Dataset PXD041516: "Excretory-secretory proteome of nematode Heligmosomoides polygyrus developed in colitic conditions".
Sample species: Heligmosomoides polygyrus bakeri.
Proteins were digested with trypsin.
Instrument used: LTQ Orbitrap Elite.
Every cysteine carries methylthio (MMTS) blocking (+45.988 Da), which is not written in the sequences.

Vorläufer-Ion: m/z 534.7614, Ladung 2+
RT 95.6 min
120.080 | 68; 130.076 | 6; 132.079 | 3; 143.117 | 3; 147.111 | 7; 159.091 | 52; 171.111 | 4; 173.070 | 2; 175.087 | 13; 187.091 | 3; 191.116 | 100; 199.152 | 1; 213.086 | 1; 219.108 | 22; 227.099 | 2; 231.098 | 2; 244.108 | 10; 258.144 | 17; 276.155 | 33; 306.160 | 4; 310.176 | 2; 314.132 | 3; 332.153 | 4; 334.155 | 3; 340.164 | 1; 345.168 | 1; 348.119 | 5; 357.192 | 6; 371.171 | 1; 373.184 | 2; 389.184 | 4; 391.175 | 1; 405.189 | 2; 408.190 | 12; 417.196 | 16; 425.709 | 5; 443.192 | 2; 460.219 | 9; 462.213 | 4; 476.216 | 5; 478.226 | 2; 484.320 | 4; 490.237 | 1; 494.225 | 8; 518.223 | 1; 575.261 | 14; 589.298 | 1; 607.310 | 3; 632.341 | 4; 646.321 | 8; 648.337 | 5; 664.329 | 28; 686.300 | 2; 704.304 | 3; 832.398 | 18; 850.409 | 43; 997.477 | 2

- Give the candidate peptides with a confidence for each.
  AFWGIW(+31.99)EK (confidence 90%)

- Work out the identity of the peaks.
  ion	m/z
Imm-F	120.08
int GI-CO	143.12
y1	147.11
Imm-W	159.09
int GI	171.11
a2	191.12
int WG	244.11
y2-H2O	258.14
y2	276.16
int FW-CO	306.16
int FW	334.16
int W(+31.99)E	348.12
int WGI	357.19
int GIW(+31.99)	389.18
int FWG	391.18
b3	405.19
y6-NH3(2+)	417.20
y6(2+)	425.71
b4	462.21
y3-H2O	476.22
y7-H2O(2+)	490.24
y3	494.23
int GIW(+31.99)E	518.22
int WGIW(+31.99)	575.26
y4-H2O	589.30
y4	607.31
y5-H2O	646.32
y5	664.33
y6-H2O	832.40
y6	850.41
y7	997.48

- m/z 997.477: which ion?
  What appears at m/z 997.477 is y7, namely the last 7 residues (FWGIWEK), charge 1+.

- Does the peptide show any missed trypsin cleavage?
  Missed cleavages: none.

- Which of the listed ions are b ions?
  b3 and b4.

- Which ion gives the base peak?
  Ion a2 is the peak at m/z 191.116: the first 2 residues (AF), charge 1+, minus CO.